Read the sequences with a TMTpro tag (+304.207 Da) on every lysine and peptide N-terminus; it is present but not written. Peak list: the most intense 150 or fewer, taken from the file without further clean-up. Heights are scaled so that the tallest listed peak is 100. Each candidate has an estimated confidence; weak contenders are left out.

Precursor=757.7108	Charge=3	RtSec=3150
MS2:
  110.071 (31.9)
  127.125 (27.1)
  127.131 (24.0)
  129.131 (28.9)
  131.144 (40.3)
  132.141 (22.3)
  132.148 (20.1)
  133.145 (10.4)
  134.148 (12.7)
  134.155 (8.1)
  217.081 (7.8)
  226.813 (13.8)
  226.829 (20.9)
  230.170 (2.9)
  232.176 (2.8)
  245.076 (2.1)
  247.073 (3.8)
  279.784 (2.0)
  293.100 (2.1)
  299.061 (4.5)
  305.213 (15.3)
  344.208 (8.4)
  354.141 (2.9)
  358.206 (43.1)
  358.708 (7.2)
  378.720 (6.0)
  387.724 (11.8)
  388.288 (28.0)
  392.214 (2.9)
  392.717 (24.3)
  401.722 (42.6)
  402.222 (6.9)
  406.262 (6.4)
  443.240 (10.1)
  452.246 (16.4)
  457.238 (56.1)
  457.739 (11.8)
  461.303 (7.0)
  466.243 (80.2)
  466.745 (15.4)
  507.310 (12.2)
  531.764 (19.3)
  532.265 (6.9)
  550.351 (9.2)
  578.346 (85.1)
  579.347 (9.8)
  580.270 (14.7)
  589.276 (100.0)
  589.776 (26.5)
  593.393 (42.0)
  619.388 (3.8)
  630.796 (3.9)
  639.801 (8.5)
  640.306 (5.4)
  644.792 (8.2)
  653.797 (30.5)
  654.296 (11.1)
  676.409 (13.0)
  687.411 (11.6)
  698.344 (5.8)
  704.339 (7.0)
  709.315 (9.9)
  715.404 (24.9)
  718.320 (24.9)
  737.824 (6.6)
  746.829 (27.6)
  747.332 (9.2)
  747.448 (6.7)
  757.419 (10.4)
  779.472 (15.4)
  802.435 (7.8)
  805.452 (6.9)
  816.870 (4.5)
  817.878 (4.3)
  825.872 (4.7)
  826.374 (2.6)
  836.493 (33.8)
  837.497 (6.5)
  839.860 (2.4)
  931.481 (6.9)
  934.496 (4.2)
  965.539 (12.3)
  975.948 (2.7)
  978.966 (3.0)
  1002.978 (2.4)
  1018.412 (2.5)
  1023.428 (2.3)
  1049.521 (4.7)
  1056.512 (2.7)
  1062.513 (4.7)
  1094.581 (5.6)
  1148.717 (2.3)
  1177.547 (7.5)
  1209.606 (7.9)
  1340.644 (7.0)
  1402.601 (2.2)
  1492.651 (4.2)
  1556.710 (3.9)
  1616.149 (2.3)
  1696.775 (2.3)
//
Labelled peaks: y3 +KAA (593.393); y4 +W (779.472); y5 +G (836.493); y6 +E (965.539); y7 +E (1094.581); y8 +D (1209.606); y9 +M (1340.644); y11 +SE (1556.710); b1 +T (406.262); b2 +T (507.310); b3 +A (578.346); b4 +H (715.404); b4++ (358.206); b5 +S (802.435); b5++ (401.722); b6 +E (931.481); b6++ (466.243); b7 +M (1062.513); b7++ (531.764); b8 +D (1177.547); b8++ (589.276); b9++ +E (653.797); b10++ +E (718.320); b11 +G (1492.651); b11++ (746.829); b5-H2O++ (392.717); b6-H2O++ (457.238); b8-H2O++ (580.270); b9-H2O++ (644.792); b10-H2O++ (709.315); b11-H2O++ (737.824); a3 (550.351); a4 (687.411); int SE (217.081); int DE (245.076); int MD (247.073); int HSE (354.141); int WK (619.388); int GWK (676.409); int GWKA (747.448); int EGWK (805.452); imm(H) (110.071); tag ion (305.213); tag reporter (127.125); tag reporter (127.131); tag reporter (129.131); tag reporter (131.144); tag reporter (132.141); tag reporter (132.148); tag reporter (133.145); tag reporter (134.148); tag reporter (134.155); b4++ 13C (358.708); b5++ 13C (402.222); b6-H2O++ 13C (457.739); b6++ 13C (466.745); b7++ 13C (532.265); b3 13C (579.347); b8++ 13C (589.776); b9++ 13C (654.296); b11++ 13C (747.332); y5 13C (837.497)
Candidate: TTAHSEMDEEGWKAA (near certain, 99%)
Modifications: only the fixed ones | Error: -1.3 ppm | Backbone bonds with an ion: 12 of 14 | Protein's organism: Bdellovibrio bacteriovorus

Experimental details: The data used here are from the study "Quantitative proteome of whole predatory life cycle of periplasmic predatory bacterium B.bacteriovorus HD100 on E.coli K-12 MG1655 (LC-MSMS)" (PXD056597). This one is from Bdellovibrio bacteriovorus HD100. The sample: strain: HD100 and K-12 MG1655; material: cell pellet; genotype: wild type; medium: Ca/HEPES buffer. Peptides were generated by digestion with trypsin. Instrument used: Orbitrap Fusion Lumos.